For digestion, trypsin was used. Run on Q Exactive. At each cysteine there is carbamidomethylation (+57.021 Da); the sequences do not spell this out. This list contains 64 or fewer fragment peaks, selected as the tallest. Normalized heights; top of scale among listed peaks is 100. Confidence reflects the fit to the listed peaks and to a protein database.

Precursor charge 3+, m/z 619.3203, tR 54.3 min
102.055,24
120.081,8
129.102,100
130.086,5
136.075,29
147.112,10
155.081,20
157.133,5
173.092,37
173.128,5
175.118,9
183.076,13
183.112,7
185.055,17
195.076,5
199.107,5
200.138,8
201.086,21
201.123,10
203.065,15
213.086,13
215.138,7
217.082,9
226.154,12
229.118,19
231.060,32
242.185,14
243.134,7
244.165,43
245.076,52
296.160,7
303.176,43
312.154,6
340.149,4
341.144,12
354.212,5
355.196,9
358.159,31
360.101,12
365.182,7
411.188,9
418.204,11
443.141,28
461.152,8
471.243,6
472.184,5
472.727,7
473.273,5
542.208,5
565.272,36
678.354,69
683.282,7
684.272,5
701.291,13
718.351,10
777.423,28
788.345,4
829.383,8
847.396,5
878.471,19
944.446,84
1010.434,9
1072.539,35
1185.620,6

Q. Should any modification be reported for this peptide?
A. No reportable modification.

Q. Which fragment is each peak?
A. y1 (147.11), y2 (244.17), y4 (473.27), y6 (718.35), y7 (847.40), y8 (944.45), y8^2+ (472.73), y9 (1072.54), y10 (1185.62), b2 (201.09), y1-H2O (129.10), y1-NH3 (130.09), y2-H2O (226.15), y3-H2O (354.21), y3-NH3 (355.20), y7-H2O (829.38), b2-H2O (183.08), b3-H2O (296.16), b4-H2O (411.19), a1 (102.06), a2 (173.09), int(LDE-H2O) (340.15), int(PEN) (341.14), int(LDE) (358.16), int(LDEI) (471.24), int(PENM) (472.18), int(PENMTQ) (701.29)

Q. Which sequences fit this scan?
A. EALDEILKPENMTQPK
Estimated confidence: 99%
Probable co-eluting peptide: DDETVIFDAGR (2+, m/z 619.29): y1 (175.12), b2 (231.06), y3 (303.18), b3 (360.10), y4 (418.20), b4 (461.15), y5 (565.27), y6 (678.35), y7 (777.42), y8 (878.47)